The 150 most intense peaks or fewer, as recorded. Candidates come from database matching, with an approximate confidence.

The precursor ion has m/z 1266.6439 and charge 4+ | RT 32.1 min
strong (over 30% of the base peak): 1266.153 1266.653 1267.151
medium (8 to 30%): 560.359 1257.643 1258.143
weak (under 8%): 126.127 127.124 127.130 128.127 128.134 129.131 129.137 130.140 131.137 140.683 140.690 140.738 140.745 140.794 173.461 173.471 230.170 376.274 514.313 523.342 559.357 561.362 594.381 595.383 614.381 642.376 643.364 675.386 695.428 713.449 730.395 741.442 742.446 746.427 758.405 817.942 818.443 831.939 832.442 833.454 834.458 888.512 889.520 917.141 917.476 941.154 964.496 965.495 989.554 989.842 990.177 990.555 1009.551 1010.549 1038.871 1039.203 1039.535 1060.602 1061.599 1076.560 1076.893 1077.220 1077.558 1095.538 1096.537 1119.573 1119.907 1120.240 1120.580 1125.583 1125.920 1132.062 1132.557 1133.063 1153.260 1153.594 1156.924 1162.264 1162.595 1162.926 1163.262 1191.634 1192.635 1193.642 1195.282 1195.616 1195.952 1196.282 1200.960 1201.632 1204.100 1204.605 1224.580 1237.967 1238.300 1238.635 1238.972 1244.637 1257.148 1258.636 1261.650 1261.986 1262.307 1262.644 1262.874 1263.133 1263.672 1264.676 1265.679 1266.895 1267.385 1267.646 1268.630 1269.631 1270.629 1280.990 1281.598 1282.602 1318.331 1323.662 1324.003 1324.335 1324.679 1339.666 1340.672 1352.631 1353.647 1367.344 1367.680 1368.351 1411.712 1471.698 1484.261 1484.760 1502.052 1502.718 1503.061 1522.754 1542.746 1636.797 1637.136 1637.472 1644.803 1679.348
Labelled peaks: 376.274 = y1 | 560.359 = y3 | 675.386 = y4 | 746.427 = y5 | 833.454 = y6 | 964.496 = y7 | 1095.538 = y8 | 1224.580 = y9 | 1281.598 = y10 | 1352.631 = y11 | 643.364 = b4 | 758.405 = b10^2 | 831.939 = b11^2 | 1132.062 = b17^2 | 917.141 = b19^3 | 1484.261 = b21^2 | 989.842 = b21^3 | 1038.871 = b22^3 | 1076.560 = b23^3 | 1119.573 = b24^3 | 1162.264 = b25^3 | 1195.282 = b26^3 | 1237.967 = b27^3 | 1261.650 = b28^3 | 1323.662 = b30^3 | 1367.344 = b31^3 | 1502.052 = b35^3 | 230.170 = cleaved tag | 126.127 = reporter | 127.124 = reporter | 127.130 = reporter | 128.127 = reporter | 128.134 = reporter | 129.131 = reporter | 129.137 = reporter | 130.140 = reporter | 131.137 = reporter | 561.362 = y3 iso1 | 832.442 = b11^2 iso1 | 834.458 = y6 iso1 | 917.476 = b19^3 iso1 | 965.495 = y7 iso1 | 990.177 = b21^3 iso1 | 1039.203 = b22^3 iso1 | 1039.535 = b22^3 iso2 | 1076.893 = b23^3 iso1 | 1077.220 = b23^3 iso2 | 1077.558 = b23^3 iso3 | 1096.537 = y8 iso1 | 1119.907 = b24^3 iso1 | 1120.240 = b24^3 iso2 | 1120.580 = b24^3 iso3 | 1132.557 = b17^2 iso1 | 1133.063 = b17^2 iso2 | 1162.595 = b25^3 iso1 | 1162.926 = b25^3 iso2 | 1163.262 = b25^3 iso3 | 1195.616 = b26^3 iso1 | 1195.952 = b26^3 iso2 | 1196.282 = b26^3 iso3 | 1238.300 = b27^3 iso1 | 1238.635 = b27^3 iso2 | 1238.972 = b27^3 iso3 | 1261.986 = b28^3 iso1 | 1282.602 = y10 iso1 | 1324.003 = b30^3 iso1 | 1324.335 = b30^3 iso2 | 1324.679 = b30^3 iso3 | 1367.680 = b31^3 iso1 | 1484.760 = b21^2 iso1
Best match: [+229.1629]-QAVDEAK[+229.1629]EEGFPTSAEDK[+229.1629]EAFFLEQVQAGEMMSADPSK[+229.1629] [0.90]
Elemental formula: C210[13C]16H352N48[15N]4O74S2
Theoretical neutral mass: 5062.5239 Da
Precursor mass error: +4.5 ppm
Share of listed intensity explained: 35%
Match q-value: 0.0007
Protein: Mitochondrial import receptor subunit TOM20 (CTHT_0034620, G0S6E4)
Organism: Chaetomium thermophilum
Precursor neutral mass: 5062.546 Da
Probably co-isolated: [+229.1629]-GLNQVFTAMAGSDANETAFK[+229.1629] (2+, m/z 1265.65): 514.313 = b3 | 523.342 = y2 | 594.381 = y3 | 642.376 = b4 | 695.428 = y4 | 741.442 = b5 | 888.512 = b6 | 989.554 = b7 | 1009.551 = y7 | 1060.602 = b8 | 1191.634 = b9 | 1268.630 = y10 | 1339.666 = y11

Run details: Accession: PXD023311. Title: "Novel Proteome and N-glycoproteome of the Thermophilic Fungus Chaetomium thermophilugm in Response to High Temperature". Taxon: Thermochaetoides thermophila. Sample conditions: strain: CGMCC 3.17990; material: mycelium; medium: CCM medium; time: 3 days growth; temperature: 30, 50 and 55 °C mixed in one TMT set; fraction: 11. Protease: trypsin. Setup: Q Exactive Plus, HCD.